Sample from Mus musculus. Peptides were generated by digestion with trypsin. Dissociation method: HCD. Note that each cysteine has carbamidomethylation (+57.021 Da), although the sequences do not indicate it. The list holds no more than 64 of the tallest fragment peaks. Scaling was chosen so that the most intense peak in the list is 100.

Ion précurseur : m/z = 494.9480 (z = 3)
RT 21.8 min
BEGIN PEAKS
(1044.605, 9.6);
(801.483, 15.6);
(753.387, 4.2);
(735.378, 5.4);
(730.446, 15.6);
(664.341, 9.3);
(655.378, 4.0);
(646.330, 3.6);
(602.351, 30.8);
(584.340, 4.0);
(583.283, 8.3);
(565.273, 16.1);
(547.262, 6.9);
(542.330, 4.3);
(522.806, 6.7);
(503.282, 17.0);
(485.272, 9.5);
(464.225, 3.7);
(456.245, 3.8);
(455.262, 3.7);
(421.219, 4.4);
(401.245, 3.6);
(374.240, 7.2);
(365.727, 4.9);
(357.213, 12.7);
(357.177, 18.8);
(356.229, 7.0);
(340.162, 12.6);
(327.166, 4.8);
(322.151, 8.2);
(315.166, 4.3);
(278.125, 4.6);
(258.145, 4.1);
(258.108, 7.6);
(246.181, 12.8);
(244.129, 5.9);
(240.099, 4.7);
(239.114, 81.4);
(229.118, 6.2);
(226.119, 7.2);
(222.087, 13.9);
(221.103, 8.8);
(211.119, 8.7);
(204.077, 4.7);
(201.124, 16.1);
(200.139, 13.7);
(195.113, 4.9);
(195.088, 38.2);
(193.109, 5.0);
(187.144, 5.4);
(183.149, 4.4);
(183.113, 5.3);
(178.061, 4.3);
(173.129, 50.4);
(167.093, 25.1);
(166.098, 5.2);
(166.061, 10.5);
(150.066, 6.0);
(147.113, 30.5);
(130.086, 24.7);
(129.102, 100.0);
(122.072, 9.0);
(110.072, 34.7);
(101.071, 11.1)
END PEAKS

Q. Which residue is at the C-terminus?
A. K, lysine.

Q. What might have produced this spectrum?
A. THTVGSVAKVEQVK - near certain

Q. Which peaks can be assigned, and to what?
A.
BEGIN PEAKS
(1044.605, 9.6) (y10);
(801.483, 15.6) (y7);
(753.387, 4.2) (b8);
(735.378, 5.4) (b8-H2O);
(730.446, 15.6) (y6);
(664.341, 9.3) (b7-H2O);
(655.378, 4.0) (?);
(646.330, 3.6) (?);
(602.351, 30.8) (y5);
(584.340, 4.0) (y5-H2O);
(583.283, 8.3) (b6);
(565.273, 16.1) (b6-H2O);
(547.262, 6.9) (?);
(542.330, 4.3) (?);
(522.806, 6.7) (y10++);
(503.282, 17.0) (y4);
(485.272, 9.5) (y4-H2O);
(464.225, 3.7) (?);
(456.245, 3.8) (internal-VEQV);
(455.262, 3.7) (?);
(421.219, 4.4) (b4-H2O);
(401.245, 3.6) (y7++);
(374.240, 7.2) (y3);
(365.727, 4.9) (y6++);
(357.213, 12.7) (y3-NH3);
(357.177, 18.8) (internal-VEQ);
(356.229, 7.0) (y3-H2O);
(340.162, 12.6) (b3);
(327.166, 4.8) (?);
(322.151, 8.2) (b3-H2O);
(315.166, 4.3) (internal-GSVA);
(278.125, 4.6) (?);
(258.145, 4.1) (internal-TVG);
(258.108, 7.6) (internal-EQ);
(246.181, 12.8) (y2);
(244.129, 5.9) (internal-VGS);
(240.099, 4.7) (internal-EQ-H2O);
(239.114, 81.4) (b2);
(229.118, 6.2) (internal-VE);
(226.119, 7.2) (internal-VGS-H2O);
(222.087, 13.9) (?);
(221.103, 8.8) (b2-H2O);
(211.119, 8.7) (a2);
(204.077, 4.7) (?);
(201.124, 16.1) (internal-TV);
(200.139, 13.7) (internal-AK);
(195.113, 4.9) (?);
(195.088, 38.2) (?);
(193.109, 5.0) (?);
(187.144, 5.4) (?);
(183.149, 4.4) (?);
(183.113, 5.3) (internal-TV-H2O);
(178.061, 4.3) (?);
(173.129, 50.4) (internal-TV-CO);
(167.093, 25.1) (?);
(166.098, 5.2) (?);
(166.061, 10.5) (?);
(150.066, 6.0) (?);
(147.113, 30.5) (y1);
(130.086, 24.7) (y1-NH3);
(129.102, 100.0) (y1-H2O);
(122.072, 9.0) (?);
(110.072, 34.7) (H immonium);
(101.071, 11.1) (Q immonium)
END PEAKS